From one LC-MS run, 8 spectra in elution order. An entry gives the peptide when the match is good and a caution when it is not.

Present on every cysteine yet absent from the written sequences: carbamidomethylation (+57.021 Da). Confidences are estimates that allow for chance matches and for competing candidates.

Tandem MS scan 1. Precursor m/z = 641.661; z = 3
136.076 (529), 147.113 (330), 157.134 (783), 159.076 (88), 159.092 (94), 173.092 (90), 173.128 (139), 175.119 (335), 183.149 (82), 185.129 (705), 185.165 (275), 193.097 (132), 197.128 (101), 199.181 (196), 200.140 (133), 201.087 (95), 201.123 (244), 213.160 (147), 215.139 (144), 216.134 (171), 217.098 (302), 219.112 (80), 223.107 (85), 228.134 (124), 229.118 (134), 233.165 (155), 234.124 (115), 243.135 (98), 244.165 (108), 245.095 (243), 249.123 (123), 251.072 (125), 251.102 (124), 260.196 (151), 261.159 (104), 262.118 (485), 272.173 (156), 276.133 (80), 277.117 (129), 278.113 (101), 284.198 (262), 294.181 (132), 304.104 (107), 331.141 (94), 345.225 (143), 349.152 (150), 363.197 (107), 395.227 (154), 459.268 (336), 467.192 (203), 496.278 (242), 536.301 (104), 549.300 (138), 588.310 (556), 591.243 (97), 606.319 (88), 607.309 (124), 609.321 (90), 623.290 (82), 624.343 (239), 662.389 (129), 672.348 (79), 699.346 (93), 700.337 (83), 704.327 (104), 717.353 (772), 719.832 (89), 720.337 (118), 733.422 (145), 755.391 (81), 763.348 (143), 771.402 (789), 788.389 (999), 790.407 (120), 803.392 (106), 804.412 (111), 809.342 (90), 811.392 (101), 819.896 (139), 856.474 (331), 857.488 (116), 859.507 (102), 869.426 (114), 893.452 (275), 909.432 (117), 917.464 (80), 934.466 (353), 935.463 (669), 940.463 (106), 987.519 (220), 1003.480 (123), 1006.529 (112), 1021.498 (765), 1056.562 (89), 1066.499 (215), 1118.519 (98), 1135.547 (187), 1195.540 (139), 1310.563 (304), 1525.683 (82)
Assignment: ALVLSKDEMFAEENGLR with an M+1 precursor (99%)
Fragment matches:
788.389: y7
157.134: a2
717.353: y6
185.129: b2
935.463: y8
588.310: y5
459.268: y4
175.119: y1
856.474: b8
1310.563: y11
284.198: b3
987.519: b9
1066.499: y9
763.348: y13(2+)
345.225: y3
819.896: y14(2+)
1195.540: y10
720.337: y12(2+) isotope
869.426: y15(2+)
811.392: y14-NH3(2+)
699.346: y6-H2O
719.832: y12(2+)
1525.683: y13

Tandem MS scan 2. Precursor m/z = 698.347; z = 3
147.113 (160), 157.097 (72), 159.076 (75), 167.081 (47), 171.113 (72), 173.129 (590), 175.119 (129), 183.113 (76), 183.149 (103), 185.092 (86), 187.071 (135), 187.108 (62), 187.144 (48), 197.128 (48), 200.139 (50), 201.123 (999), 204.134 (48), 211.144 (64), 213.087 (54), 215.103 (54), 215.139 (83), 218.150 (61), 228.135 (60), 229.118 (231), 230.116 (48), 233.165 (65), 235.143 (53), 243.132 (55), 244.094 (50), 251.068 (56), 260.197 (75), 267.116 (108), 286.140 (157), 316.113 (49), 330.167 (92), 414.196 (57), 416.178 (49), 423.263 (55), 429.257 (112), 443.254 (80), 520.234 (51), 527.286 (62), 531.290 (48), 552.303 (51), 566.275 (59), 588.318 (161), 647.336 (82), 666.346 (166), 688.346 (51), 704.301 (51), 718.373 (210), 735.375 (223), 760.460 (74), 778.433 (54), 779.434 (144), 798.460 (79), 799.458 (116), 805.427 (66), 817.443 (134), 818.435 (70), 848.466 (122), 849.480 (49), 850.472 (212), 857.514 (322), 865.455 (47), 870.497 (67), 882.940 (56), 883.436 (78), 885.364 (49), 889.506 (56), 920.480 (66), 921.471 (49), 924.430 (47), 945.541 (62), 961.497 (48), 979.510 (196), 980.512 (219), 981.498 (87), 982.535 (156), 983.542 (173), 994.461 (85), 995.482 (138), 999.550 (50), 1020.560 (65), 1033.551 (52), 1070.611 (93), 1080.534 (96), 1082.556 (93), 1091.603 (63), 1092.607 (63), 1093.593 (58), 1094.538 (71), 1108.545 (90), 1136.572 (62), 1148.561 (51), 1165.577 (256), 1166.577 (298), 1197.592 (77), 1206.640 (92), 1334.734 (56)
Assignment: M(ox)FPAGTTYLNYVATNEVGK with an M+1 precursor (75%) or MFP(ox)AGTTYLNYVATNEVGK with an M+1 precursor (15%)
Fragment matches, taking the likeliest candidate:
980.512: y9
718.373: y7
147.113: y1
817.443: y8
267.116: a2
647.336: y6
187.108: y2-NH3
704.301: b7-H2O
204.134: y2

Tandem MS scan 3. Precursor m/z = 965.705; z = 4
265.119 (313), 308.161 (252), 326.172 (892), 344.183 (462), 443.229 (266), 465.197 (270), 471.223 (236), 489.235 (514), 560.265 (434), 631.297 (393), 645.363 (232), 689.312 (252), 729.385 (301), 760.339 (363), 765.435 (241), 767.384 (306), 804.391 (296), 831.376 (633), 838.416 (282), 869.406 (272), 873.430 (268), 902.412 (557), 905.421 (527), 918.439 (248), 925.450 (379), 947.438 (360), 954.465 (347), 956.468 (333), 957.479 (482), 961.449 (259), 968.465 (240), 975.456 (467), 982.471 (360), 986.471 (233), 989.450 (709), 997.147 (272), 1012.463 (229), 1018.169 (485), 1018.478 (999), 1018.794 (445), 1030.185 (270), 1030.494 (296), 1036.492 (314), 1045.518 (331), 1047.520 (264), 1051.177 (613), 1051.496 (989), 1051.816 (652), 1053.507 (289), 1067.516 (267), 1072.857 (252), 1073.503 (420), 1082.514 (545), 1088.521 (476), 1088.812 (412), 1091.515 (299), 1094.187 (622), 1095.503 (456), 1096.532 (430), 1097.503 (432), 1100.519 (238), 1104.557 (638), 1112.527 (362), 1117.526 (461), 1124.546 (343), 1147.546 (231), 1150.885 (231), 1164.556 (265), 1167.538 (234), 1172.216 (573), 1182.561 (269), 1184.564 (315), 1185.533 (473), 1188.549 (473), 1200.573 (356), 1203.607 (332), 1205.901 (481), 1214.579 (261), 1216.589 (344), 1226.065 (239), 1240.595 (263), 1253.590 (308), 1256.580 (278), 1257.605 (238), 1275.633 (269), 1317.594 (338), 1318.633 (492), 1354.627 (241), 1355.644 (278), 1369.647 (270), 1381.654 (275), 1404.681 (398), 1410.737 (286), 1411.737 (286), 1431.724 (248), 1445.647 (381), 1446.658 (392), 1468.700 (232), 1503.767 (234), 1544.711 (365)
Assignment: ELTYAEVETDEQLRELEHQVQEAQSAAETAHM(ox)R with an M+2 precursor (95%)
Fragment matches:
1018.478: b9-H2O
326.172: b3-H2O
989.450: y9
831.376: y7
1094.187: y28(3+)
1051.177: y27(3+)
1172.216: y30(3+)
902.412: y8
1082.514: y19-NH3(2+)
905.421: y16(2+)
489.235: b4-H2O
1205.901: y31(3+)
1188.549: y11
344.183: b3
1117.526: y10
560.265: b5-H2O
631.297: y5
1446.658: y13 isotope
1445.647: y13
925.450: y9-CH4SO
1544.711: y14
760.339: y6
1216.589: y21-H2O(2+)
1124.546: y11-CH4SO
1317.594: y12
1036.492: b9
1253.590: y12-CH4SO
767.384: y7-CH4SO
1053.507: y10-CH4SO
838.416: y8-CH4SO
1381.654: y13-CH4SO
465.197: int TYAE
961.449: y17-NH3(2+)
689.312: b6-H2O

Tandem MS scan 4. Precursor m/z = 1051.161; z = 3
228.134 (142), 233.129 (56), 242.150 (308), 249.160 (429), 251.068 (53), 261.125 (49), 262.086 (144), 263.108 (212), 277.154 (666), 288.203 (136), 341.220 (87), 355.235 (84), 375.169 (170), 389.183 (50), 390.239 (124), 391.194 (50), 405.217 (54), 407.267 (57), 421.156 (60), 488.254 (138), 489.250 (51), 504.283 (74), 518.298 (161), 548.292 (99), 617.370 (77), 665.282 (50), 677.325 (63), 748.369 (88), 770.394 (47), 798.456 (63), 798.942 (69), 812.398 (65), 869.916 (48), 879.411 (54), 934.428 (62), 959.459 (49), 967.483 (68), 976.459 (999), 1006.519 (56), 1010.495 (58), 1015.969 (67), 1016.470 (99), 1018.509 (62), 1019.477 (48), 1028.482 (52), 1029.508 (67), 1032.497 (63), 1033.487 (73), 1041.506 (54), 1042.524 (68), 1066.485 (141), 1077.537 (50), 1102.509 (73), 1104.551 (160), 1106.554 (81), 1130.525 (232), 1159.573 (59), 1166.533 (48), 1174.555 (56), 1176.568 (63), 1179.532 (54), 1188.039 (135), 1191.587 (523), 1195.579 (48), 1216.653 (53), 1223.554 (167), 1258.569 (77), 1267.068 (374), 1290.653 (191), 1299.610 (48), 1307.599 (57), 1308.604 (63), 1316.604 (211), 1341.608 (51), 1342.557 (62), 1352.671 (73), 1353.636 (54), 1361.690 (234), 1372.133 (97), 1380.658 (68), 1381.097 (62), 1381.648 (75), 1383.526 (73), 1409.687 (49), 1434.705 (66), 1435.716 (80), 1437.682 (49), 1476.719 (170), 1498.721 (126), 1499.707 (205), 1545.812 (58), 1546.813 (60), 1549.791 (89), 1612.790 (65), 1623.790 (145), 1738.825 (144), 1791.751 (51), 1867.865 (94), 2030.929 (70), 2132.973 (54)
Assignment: YLIQVSADGATYEDFDAVSKPMAEMEIR with an M+2 precursor (99%)
Fragment matches:
976.459: y8
277.154: b2
1191.587: y10
249.160: a2
1267.068: y23(2+)
242.150: int IQ
1361.690: y12
1130.525: y20(2+)
1316.604: y24(2+)
1290.653: y11
1476.719: y13
1223.554: y22(2+)
518.298: b4
1104.551: y9
1623.790: y14
1738.825: y15
228.134: int QV
1066.485: y18(2+)
288.203: y2
1188.039: y21(2+)
390.239: b3
1016.470: y17(2+) isotope
548.292: y4
1372.133: y25-NH3(2+)
1867.865: y16
748.369: y6
341.220: int IQV
355.235: int LIQ
1258.569: y23-NH3(2+)
617.370: b5
2030.929: y17
1015.969: y17(2+)
812.398: y14(2+)
677.325: y5
1018.509: b10
934.428: y16(2+)
1307.599: y24-H2O(2+)
1174.555: y10-NH3
879.411: y7
1179.532: y21-NH3(2+)
869.916: y15(2+)

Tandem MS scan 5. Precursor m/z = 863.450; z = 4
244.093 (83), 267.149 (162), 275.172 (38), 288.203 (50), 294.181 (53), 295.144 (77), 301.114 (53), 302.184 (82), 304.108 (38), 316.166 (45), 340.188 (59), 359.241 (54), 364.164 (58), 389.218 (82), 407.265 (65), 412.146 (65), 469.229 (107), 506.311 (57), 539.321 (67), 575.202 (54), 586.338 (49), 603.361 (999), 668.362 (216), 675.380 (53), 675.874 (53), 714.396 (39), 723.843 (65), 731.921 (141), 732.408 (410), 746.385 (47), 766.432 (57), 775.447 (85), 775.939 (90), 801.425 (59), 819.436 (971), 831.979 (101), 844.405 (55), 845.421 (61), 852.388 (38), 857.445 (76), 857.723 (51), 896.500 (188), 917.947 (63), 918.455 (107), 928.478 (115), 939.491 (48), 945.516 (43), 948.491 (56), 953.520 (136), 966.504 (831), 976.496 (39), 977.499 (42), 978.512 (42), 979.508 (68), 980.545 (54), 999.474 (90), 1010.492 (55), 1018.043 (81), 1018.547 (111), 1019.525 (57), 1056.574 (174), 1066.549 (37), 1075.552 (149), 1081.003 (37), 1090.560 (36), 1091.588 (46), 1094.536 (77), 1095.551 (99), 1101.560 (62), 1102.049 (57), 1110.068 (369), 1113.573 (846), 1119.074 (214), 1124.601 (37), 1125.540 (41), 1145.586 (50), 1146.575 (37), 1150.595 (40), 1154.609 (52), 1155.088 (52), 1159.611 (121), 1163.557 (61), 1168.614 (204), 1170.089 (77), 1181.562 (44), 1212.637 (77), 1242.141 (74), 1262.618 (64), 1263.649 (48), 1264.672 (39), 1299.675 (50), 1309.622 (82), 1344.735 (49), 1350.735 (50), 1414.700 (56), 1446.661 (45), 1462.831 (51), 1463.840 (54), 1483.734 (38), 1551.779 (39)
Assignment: KAPEIEPYKPPVISLENEDSVFFSEPFAIR with an M+2 precursor (99%)
Fragment matches:
603.361: y5
819.436: y7
1113.573: y9
966.504: y8
732.408: y6
1110.068: b20-H2O(2+)
668.362: b6
1119.074: b20(2+)
1168.614: b21(2+)
896.500: b16(2+)
1056.574: b9
267.149: int FF-CO
1075.552: b19(2+)
731.921: b13(2+)
953.520: b17(2+)
1159.611: b21-H2O(2+)
928.478: b8
1018.547: b18(2+) isotope
469.229: int PEIE
831.979: b15(2+)
244.093: int EN
389.218: int PYK
302.184: y5(2+)
1018.043: b18(2+)
295.144: int FF
1212.637: y10
1242.141: b22(2+)
539.321: b5
407.265: int PPVI
340.188: int PEI
801.425: y7-H2O
506.311: y4
766.432: b14-H2O(2+)
1414.700: y12
948.491: y8-H2O
359.241: y3
1463.840: b13 isotope
675.380: b12(2+)
294.181: int PPV
1462.831: b13
288.203: y2
1299.675: y11
586.338: y5-NH3
746.385: b20(3+)
316.166: int PFA
714.396: y6-H2O
1066.549: b19-H2O(2+)

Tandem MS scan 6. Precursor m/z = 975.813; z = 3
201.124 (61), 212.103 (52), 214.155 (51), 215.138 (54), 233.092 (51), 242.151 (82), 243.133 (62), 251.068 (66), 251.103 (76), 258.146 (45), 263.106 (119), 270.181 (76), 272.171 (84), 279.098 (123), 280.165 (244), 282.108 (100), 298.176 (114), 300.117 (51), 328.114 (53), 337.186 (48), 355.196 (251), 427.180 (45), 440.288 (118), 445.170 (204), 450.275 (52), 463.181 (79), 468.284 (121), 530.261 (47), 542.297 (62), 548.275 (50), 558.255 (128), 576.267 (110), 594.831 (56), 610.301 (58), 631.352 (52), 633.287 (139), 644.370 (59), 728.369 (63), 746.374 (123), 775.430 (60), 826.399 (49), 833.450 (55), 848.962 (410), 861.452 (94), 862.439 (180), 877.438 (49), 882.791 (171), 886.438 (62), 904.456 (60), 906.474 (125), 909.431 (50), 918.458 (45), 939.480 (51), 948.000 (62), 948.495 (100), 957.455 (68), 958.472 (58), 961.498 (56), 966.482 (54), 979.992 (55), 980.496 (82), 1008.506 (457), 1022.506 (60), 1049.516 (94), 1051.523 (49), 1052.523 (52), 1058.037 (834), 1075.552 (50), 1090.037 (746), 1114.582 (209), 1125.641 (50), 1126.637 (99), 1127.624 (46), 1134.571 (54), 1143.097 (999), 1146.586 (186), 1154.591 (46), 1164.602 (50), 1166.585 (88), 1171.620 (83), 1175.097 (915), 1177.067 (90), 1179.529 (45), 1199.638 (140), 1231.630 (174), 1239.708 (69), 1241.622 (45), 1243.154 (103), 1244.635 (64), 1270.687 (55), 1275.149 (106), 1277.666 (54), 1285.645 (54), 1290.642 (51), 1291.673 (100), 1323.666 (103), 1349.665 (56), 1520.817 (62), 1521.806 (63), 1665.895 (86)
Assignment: YDPSIGIYGM(ox)DFYVVLGRPGFSVAER with an M+1 precursor (99%)
Fragment matches:
1143.097: y21-CH4SO(2+)
1175.097: y21(2+)
1058.037: y19-CH4SO(2+)
1090.037: y19(2+)
1008.506: y18(2+)
848.962: y15(2+)
355.196: int PSIG
280.165: int PSI-H2O
1114.582: y20-CH4SO(2+)
445.170: b4-H2O
1146.586: y20(2+)
862.439: y8
1231.630: y22(2+)
882.791: y24(3+)
1199.638: y22-CH4SO(2+)
633.287: b6
558.255: b5-H2O
906.474: y16(2+)
279.098: b2
746.374: b7
468.284: int PSIGI
298.176: int PSI
576.267: b5
1275.149: y23(2+)
1323.666: y24(2+)
1243.154: y23-CH4SO(2+)
1291.673: y24-CH4SO(2+)
948.495: y17-CH4SO(2+) isotope
282.108: int DPS-H2O
1166.585: y21-NH3(2+)
1171.620: y11-NH3
980.496: y17(2+) isotope
463.181: b4
270.181: int VLG
251.103: a2
728.369: b7-H2O
948.000: y17-CH4SO(2+)
201.124: int SI
775.430: y14(2+)
644.370: y12(2+)
594.831: y11(2+)
1270.687: y12-NH3
979.992: y17(2+)
300.117: int DPS
1075.552: y10
548.275: a5
909.431: b8
258.146: int SIG

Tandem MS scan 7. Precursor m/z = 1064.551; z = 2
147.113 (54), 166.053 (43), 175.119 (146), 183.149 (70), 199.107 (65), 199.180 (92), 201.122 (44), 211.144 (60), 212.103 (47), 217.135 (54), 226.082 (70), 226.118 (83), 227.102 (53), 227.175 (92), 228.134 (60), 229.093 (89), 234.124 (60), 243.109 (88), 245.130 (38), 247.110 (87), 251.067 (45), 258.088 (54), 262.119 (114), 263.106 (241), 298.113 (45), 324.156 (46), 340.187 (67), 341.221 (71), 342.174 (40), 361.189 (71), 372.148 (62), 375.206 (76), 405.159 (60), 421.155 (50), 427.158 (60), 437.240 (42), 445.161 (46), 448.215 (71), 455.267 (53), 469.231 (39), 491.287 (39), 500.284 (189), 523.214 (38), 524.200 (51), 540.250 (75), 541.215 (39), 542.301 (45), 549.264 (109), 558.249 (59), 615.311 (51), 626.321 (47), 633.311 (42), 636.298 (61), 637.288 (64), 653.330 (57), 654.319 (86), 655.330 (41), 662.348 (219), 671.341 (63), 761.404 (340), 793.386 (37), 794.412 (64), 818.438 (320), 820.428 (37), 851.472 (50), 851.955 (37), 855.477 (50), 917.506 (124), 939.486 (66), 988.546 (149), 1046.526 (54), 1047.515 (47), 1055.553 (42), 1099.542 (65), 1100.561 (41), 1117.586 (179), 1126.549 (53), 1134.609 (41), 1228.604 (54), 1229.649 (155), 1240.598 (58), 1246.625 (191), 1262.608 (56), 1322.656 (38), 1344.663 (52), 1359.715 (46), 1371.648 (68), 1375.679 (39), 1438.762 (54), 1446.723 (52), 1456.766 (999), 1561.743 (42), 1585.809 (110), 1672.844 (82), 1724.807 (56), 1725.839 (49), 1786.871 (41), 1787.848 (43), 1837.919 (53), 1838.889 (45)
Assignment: ILNNSEPLEEAVGVLTSADR with an M+1 precursor (99%)
Fragment matches:
1456.766: y14
818.438: y8
662.348: y6
1246.625: y12
1117.586: y11
988.546: y10
175.119: y1
917.506: y9
1585.809: y15
549.264: y5
227.175: b2
199.180: a2
229.093: int NN
1672.844: y16
361.189: y3
341.221: b3
448.215: y4
183.149: int PL-CO
340.187: int EPL
199.107: int EP-CO
671.341: b6
211.144: int PL
228.134: int LN
653.330: b6-H2O
1438.762: y14-H2O
455.267: b4
227.102: int EP
615.311: y12-NH3(2+)
1359.715: y13
542.301: b5
1100.561: y11-NH3
1786.871: y17
469.231: int EPLE

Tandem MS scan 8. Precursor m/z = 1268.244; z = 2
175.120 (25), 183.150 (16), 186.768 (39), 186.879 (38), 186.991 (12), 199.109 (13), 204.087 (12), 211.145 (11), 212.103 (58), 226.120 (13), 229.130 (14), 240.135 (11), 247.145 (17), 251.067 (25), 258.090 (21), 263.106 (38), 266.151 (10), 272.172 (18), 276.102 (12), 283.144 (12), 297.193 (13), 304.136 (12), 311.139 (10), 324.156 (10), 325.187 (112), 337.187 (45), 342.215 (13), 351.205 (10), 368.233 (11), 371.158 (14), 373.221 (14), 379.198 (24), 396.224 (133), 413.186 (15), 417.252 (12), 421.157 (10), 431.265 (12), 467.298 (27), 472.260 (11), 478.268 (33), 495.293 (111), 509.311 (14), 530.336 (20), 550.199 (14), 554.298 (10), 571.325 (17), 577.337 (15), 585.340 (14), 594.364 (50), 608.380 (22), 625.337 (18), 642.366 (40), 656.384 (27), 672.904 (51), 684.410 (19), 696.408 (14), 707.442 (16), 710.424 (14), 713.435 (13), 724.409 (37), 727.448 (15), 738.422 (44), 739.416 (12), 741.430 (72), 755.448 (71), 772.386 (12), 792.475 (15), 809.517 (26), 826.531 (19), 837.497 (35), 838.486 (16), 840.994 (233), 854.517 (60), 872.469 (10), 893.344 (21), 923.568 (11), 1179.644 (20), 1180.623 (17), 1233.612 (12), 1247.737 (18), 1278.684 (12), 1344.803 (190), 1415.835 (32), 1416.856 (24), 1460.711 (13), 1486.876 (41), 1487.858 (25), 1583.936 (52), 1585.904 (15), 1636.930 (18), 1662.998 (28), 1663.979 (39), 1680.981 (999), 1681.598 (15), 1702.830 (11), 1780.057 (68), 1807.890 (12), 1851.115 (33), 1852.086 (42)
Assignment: VFLPNLAVPPAAPPQVNPLLLTPR with an M+1 precursor (99%)
Fragment matches:
1680.981: y16
840.994: y16(2+)
1344.803: y12
396.224: int PNLA
325.187: int LPN
495.293: int PNLAV
755.448: b7
1780.057: y17
854.517: b8
212.103: int PN
1583.936: y15
672.904: y12(2+)
337.187: int PPAA
738.422: b7-NH3
1486.876: y14
837.497: b8-NH3
1415.835: y13
809.517: y7
175.120: y1
684.410: b6
1247.737: y11
272.172: y2
571.325: b5
247.145: b2
183.150: int LP-CO
727.448: a7
792.475: y15(2+)
373.221: y3
199.109: int TP
226.120: int PQ
342.215: b3-H2O
472.260: int FLPN
211.145: int LP
923.568: y8
240.135: int PAA
266.151: int PPA
554.298: b5-NH3

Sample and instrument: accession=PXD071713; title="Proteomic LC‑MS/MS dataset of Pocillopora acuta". Taxon: Pocillopora acuta. The study asks which coral proteins change at the onset of metamorphosis, from swimming planula to the metamorphosis-committed settler (stage 4). Pools of larvae from distinct brooding Pocillopora acuta parent colonies were sampled at both stages to consider maternal carry-over effects. Sample details: material: whole larvae (pool of 10); time: planula larva. Proteolytic enzyme: trypsin. Spectra from Q Exactive HF, fragmentation method HCD.